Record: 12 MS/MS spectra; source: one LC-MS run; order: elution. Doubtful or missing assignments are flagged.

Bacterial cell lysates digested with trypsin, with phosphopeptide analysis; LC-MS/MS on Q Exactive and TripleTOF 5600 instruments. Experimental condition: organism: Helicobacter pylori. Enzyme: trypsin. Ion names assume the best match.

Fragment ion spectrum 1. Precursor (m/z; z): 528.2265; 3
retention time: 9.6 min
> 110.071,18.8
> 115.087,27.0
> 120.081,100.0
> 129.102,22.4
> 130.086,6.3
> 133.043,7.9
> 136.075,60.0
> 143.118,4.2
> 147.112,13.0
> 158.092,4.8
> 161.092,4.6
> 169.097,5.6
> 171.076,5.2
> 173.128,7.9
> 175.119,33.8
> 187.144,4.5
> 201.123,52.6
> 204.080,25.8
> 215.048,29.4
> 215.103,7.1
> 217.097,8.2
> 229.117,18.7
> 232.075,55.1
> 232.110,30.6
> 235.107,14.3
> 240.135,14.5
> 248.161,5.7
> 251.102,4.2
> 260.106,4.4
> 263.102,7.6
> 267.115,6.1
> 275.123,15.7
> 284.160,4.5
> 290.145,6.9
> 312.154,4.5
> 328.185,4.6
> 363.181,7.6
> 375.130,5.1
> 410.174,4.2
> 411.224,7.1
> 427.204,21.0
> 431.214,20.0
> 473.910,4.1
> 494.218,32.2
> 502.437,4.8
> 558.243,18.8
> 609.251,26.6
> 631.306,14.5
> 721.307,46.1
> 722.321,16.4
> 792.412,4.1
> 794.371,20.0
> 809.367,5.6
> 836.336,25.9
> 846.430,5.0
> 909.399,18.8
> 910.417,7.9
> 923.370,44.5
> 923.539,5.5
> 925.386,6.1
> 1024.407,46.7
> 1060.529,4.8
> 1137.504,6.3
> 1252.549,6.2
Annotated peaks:
m/z 175.119: y1
m/z 290.145: y2
m/z 427.204: y3
m/z 558.243: y4
m/z 721.307: y5
m/z 836.336: y6
m/z 923.370: y7
m/z 1024.407: y8
m/z 1137.504: y9
m/z 232.075: b2
m/z 158.092: y1-NH3
m/z 410.174: y3-NH3
m/z 204.080: a2
m/z 328.185: VDL internal
m/z 375.130: C(cam)VD internal
m/z 110.071: imm(H)
m/z 133.043: imm(C(cam))
m/z 136.075: imm(Y)
Assignment: AC(cam)VDLTSDYMHDR (high)
Elemental formula: C64H99N19O24S2
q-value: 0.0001
Protein: Chaperone protein ClpB (F7218_03375, A0A7K1NZS0)

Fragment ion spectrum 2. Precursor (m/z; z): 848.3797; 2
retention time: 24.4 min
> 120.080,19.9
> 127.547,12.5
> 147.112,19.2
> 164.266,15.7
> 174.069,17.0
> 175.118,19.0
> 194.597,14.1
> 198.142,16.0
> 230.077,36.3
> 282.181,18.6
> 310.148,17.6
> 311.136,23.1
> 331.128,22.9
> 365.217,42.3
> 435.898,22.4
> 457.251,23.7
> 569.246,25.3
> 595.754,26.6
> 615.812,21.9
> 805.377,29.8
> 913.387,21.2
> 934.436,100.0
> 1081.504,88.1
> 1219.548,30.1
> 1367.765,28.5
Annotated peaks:
m/z 175.118: y1
m/z 457.251: y4
m/z 934.436: y8
m/z 1081.504: y9
m/z 230.077: b2
m/z 120.080: imm(F)
Assignment: DNFTHFEYANPNAR (fairly high)
Elemental formula: C75H102N22O24
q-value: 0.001

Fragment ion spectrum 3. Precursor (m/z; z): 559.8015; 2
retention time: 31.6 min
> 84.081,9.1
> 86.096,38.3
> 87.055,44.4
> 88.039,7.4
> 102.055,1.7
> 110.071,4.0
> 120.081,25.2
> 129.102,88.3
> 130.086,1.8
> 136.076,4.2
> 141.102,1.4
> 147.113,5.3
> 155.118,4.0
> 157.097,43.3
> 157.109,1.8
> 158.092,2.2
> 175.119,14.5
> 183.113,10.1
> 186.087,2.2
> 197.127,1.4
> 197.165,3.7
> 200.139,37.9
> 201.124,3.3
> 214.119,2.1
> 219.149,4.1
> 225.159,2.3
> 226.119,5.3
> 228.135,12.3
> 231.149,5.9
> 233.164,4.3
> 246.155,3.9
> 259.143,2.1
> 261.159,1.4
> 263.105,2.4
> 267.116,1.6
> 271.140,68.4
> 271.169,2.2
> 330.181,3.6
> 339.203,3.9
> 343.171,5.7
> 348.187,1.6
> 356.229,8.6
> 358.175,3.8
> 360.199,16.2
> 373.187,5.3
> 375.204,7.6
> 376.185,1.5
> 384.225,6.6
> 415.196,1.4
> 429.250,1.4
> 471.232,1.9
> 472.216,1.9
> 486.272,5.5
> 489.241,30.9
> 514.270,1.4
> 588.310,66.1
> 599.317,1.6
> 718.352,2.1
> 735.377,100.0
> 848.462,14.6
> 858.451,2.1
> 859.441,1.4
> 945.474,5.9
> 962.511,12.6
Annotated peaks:
m/z 175.119: y1
m/z 246.155: y2
m/z 360.199: y3
m/z 489.241: y4
m/z 588.310: y5
m/z 735.377: y6
m/z 848.462: y7
m/z 962.511: y8
m/z 157.097: b2
m/z 271.140: b3
m/z 384.225: b4
m/z 157.109: y1-H2O
m/z 158.092: y1-NH3
m/z 343.171: y3-NH3
m/z 471.232: y4-H2O
m/z 472.216: y4-NH3
m/z 718.352: y6-NH3
m/z 945.474: y8-NH3
m/z 514.270: b5-NH3
m/z 129.102: a2
m/z 356.229: a4
m/z 186.087: NA internal
m/z 200.139: NL-CO internal
m/z 214.119: VN internal
m/z 228.135: NL internal
m/z 233.164: LF-CO internal
m/z 261.159: LF internal
m/z 358.175: FVE-H2O internal
m/z 375.204: NLF internal
m/z 376.185: FVE internal
m/z 86.096: imm(L/I)
m/z 87.055: imm(N)
m/z 102.055: imm(E)
m/z 120.081: imm(F)
Assignment: GVNLFVENAR (high)
Elemental formula: C49H79N15O15
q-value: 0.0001

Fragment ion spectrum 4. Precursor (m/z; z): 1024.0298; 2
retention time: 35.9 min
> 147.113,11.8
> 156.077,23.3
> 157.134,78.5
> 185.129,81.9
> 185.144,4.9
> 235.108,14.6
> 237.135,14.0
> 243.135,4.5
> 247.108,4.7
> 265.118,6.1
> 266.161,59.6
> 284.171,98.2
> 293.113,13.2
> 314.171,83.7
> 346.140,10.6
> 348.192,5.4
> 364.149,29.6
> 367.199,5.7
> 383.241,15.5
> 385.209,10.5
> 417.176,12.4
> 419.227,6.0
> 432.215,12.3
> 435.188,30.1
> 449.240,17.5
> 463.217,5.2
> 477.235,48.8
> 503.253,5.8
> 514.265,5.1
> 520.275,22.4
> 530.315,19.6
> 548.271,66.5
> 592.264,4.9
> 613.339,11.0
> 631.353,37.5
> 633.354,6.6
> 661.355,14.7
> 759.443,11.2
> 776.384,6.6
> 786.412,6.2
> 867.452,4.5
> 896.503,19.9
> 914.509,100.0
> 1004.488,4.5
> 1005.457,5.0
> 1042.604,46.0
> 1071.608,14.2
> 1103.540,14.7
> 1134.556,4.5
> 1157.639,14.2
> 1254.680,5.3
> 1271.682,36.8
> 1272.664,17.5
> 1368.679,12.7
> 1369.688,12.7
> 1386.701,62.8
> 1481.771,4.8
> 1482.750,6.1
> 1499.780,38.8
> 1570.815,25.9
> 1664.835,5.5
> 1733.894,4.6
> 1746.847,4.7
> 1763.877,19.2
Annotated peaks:
m/z 147.113: y1
m/z 284.171: y2
m/z 383.241: y3
m/z 530.315: y4
m/z 631.353: y5
m/z 914.509: y8
m/z 1042.604: y9
m/z 1157.639: y10
m/z 1271.682: y11
m/z 1386.701: y12
m/z 1499.780: y13
m/z 1570.815: y14
m/z 1733.894: y15
m/z 867.452: y15++
m/z 185.129: b2
m/z 314.171: b3
m/z 477.235: b4
m/z 548.271: b5
m/z 661.355: b6
m/z 776.384: b7
m/z 1005.457: b9
m/z 1664.835: b15
m/z 1763.877: b16
m/z 266.161: y2-H2O
m/z 613.339: y5-H2O
m/z 896.503: y8-H2O
m/z 1368.679: y12-H2O
m/z 1369.688: y12-NH3
m/z 1481.771: y13-H2O
m/z 1482.750: y13-NH3
m/z 1746.847: b16-NH3
m/z 157.134: a2
m/z 449.240: a4
m/z 520.275: a5
m/z 235.108: YA internal
m/z 237.135: VH internal
m/z 243.135: IE internal
m/z 265.118: EY-CO internal
m/z 293.113: EY internal
m/z 346.140: EYA-H2O internal
m/z 348.192: YAI internal
m/z 364.149: EYA internal
m/z 385.209: PSVT internal
m/z 463.217: YAID internal
Assignment: AIEYAIDNDKPSVTFVHK (high)
Elemental formula: C93H143N23O29
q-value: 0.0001
Protein: Isocitrate dehydrogenase [NADP] (icd, P56063)

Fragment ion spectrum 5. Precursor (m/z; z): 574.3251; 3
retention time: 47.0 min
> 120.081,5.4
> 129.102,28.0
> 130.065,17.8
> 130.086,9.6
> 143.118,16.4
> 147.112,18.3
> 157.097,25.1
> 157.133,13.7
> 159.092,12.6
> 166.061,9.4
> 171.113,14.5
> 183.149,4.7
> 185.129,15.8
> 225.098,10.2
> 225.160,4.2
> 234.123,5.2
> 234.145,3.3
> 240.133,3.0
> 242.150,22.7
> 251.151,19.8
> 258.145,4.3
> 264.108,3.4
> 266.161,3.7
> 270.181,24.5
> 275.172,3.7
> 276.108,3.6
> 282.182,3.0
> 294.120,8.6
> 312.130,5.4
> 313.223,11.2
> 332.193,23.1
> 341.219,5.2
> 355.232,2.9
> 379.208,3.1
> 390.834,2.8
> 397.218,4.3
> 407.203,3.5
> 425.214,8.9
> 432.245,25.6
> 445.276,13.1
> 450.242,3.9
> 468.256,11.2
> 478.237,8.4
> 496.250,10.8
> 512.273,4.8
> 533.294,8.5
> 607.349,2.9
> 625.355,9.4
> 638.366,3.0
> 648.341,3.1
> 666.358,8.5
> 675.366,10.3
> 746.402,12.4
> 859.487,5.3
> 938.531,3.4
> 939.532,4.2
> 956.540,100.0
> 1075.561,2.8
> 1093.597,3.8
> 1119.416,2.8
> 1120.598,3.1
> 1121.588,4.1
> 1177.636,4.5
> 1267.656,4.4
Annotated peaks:
m/z 147.112: y1
m/z 275.172: y2
m/z 332.193: y3
m/z 445.276: y4
m/z 675.366: y6
m/z 746.402: y7
m/z 859.487: y8
m/z 956.540: y9
m/z 1093.597: y10
m/z 1267.656: y12
m/z 157.097: b2
m/z 270.181: b3
m/z 341.219: b4
m/z 130.086: y1-NH3
m/z 258.145: y2-NH3
m/z 938.531: y9-H2O
m/z 129.102: a2
m/z 313.223: a4
m/z 143.118: GL-CO internal
m/z 157.133: LA-CO internal
m/z 171.113: GL internal
m/z 185.129: LA internal
m/z 225.098: SH internal
m/z 242.150: GLA internal
m/z 282.182: PLA internal
m/z 294.120: SSH-H2O internal
m/z 312.130: SSH internal
m/z 355.232: GLAL internal
m/z 425.214: LSSH internal
m/z 512.273: PLATE internal
m/z 625.355: PLATEI internal
Assignment: VGLALSSHPLATEIGQK (high)
Elemental formula: C76H129N21O24
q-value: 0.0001

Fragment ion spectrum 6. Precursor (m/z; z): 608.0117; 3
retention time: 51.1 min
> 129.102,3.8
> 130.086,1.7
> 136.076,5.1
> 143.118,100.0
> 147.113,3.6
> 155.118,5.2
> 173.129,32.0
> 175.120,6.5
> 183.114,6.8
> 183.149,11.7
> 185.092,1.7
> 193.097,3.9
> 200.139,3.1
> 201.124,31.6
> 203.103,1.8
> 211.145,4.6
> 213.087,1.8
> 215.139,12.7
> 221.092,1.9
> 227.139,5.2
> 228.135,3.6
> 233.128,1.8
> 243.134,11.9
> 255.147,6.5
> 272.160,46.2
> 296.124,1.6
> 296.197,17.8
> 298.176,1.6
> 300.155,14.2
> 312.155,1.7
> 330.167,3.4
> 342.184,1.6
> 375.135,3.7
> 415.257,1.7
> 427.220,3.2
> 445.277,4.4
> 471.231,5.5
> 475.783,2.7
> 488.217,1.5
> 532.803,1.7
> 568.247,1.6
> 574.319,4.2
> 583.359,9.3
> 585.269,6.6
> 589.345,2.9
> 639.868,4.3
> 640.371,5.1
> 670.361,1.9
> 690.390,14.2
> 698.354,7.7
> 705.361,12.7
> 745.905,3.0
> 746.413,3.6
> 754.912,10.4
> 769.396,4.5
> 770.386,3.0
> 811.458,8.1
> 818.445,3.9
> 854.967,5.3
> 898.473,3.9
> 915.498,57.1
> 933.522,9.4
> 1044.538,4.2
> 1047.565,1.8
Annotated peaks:
m/z 175.120: y1
m/z 583.359: y5
m/z 475.783: y8++
m/z 532.803: y9++
m/z 589.345: y10++
m/z 639.868: y11++
m/z 690.390: y12++
m/z 754.912: y13++
m/z 811.458: y14++
m/z 854.967: y15++
m/z 201.124: b2
m/z 255.147: y2-NH3
m/z 933.522: y8-NH3
m/z 1047.565: y9-NH3
m/z 745.905: y13-H2O++
m/z 183.114: b2-H2O
m/z 296.197: b3-H2O
m/z 173.129: a2
m/z 312.155: SLE-H2O internal
m/z 330.167: SLE internal
m/z 640.371: y11++ iso1
m/z 746.413: y13-H2O++ iso1
Assignment: LSLETTLNPNRPTIPR (high)
Elemental formula: C79H136N24O25
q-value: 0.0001

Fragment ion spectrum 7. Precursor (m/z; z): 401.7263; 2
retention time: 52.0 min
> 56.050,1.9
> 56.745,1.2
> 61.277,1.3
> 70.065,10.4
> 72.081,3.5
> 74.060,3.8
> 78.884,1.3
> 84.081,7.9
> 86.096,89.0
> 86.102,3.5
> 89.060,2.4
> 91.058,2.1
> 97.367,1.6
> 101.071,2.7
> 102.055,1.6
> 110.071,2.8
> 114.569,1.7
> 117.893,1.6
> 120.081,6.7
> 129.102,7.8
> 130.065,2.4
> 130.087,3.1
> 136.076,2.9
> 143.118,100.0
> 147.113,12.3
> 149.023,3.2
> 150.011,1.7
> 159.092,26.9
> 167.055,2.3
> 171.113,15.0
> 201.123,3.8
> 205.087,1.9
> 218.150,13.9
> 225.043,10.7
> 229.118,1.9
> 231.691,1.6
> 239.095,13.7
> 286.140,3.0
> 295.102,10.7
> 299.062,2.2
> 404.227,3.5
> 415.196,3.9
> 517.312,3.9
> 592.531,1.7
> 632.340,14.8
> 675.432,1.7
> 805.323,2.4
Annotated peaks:
m/z 147.113: y1
m/z 218.150: y2
m/z 404.227: y3
m/z 517.312: y4
m/z 632.340: y5
m/z 171.113: b2
m/z 286.140: b3
m/z 129.102: y1-H2O
m/z 130.087: y1-NH3
m/z 201.123: y2-NH3
m/z 143.118: a2
m/z 229.118: LD internal
m/z 415.196: DLW internal
m/z 84.081: imm(K-NH3)
m/z 86.096: imm(L/I)
m/z 159.092: imm(W)
Assignment: GLDLWAK (high)
Elemental formula: C38H59N9O10
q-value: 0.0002
Protein: Orotidine 5'-phosphate decarboxylase (pyrF, P56155)

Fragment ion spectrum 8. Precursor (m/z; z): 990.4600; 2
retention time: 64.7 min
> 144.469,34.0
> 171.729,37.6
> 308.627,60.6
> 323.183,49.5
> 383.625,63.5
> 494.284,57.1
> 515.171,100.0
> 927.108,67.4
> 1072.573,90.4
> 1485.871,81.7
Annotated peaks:
m/z 1072.573: y10
m/z 515.171: b4
Assignment: (pyro)-QC(cam)GWAANHTLEGAQNLAR (low)

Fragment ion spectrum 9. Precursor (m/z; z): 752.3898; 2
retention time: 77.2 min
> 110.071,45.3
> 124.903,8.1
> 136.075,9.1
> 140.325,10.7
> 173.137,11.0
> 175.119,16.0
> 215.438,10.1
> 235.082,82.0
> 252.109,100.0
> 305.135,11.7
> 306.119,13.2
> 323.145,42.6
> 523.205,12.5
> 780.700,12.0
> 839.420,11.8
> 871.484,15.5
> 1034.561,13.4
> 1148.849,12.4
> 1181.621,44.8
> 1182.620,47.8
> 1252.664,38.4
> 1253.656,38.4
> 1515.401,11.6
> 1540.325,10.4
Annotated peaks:
m/z 175.119: y1
m/z 871.484: y7
m/z 1034.561: y8
m/z 1181.621: y9
m/z 1252.664: y10
m/z 252.109: b2
m/z 323.145: b3
m/z 235.082: b2-NH3
m/z 305.135: b3-H2O
m/z 306.119: b3-NH3
m/z 1182.620: b10-H2O
m/z 110.071: imm(H)
m/z 136.075: imm(Y)
Assignment: NHAFYLNNLIER (fairly high)
Elemental formula: C68H102N20O19
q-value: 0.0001
Protein: M3 family oligoendopeptidase (F7218_01730, A0A7K1NZH6)

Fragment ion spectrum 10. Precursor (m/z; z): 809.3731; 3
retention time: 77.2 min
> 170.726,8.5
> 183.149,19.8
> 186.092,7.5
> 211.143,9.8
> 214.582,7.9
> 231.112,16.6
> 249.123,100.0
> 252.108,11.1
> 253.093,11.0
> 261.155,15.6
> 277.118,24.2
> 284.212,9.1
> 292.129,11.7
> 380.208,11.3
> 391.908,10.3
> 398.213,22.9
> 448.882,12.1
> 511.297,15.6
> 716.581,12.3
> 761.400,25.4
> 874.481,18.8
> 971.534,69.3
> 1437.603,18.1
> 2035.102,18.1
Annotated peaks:
m/z 261.155: y2
m/z 398.213: y3
m/z 511.297: y4
m/z 761.400: y6
m/z 874.481: y7
m/z 971.534: y8
m/z 277.118: b2
m/z 249.123: a2
m/z 183.149: PL-CO internal
m/z 211.143: PL internal
m/z 252.108: HN internal
m/z 253.093: HD internal
m/z 292.129: YQ internal
Assignment: EFYQSFAHDNSEPLSYIHNK (fairly high)
Elemental formula: C110H152N28O35
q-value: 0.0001
Protein: Chaperone protein HtpG (htpG, P56116)

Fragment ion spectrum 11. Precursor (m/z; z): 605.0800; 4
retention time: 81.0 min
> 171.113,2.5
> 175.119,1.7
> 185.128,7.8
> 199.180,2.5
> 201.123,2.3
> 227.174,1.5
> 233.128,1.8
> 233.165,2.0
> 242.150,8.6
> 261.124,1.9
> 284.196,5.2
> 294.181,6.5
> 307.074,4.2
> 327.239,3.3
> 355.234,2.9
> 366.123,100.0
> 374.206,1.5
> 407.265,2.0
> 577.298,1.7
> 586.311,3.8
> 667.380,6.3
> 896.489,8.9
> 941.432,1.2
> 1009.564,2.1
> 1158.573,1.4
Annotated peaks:
m/z 294.181: y2
m/z 407.265: y3
m/z 667.380: y5
m/z 896.489: y8
m/z 1009.564: y9
m/z 185.128: b2
m/z 242.150: b3
m/z 355.234: b4
m/z 327.239: a4
m/z 284.196: GII internal
m/z 374.206: PYL internal
Assignment: IAGIIITHAHEDHIGATPYLFK (fairly high)
Elemental formula: C113H173N29O30
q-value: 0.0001
Protein: Ribonuclease J (rnj, P56185)

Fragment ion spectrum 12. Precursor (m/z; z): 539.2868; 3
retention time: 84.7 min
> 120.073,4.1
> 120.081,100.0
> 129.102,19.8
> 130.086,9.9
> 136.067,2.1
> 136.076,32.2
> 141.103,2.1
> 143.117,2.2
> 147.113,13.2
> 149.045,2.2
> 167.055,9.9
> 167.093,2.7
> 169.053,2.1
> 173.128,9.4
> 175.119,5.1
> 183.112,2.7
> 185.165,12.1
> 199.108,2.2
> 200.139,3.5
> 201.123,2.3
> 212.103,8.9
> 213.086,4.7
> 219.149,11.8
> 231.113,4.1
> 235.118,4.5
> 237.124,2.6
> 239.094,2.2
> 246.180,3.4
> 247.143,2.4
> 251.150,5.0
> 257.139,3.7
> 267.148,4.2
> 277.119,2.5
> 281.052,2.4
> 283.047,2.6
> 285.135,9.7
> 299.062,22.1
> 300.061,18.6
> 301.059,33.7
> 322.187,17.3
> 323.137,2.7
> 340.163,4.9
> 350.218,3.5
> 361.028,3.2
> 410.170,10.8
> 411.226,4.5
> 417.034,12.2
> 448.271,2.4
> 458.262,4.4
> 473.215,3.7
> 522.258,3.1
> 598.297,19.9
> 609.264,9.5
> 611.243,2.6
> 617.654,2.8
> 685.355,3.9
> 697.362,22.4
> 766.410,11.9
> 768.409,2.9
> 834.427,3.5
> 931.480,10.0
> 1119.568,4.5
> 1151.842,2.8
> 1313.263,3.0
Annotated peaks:
m/z 175.119: y1
m/z 322.187: y2
m/z 598.297: y4
m/z 697.362: y5
m/z 834.427: y6
m/z 931.480: y7
m/z 1119.568: y9
m/z 350.218: b3
m/z 185.165: a2
m/z 473.215: HFTS internal
m/z 120.081: imm(F)
Assignment: VLHFTSPHVFEFR (high)
Elemental formula: C78H110N20O18
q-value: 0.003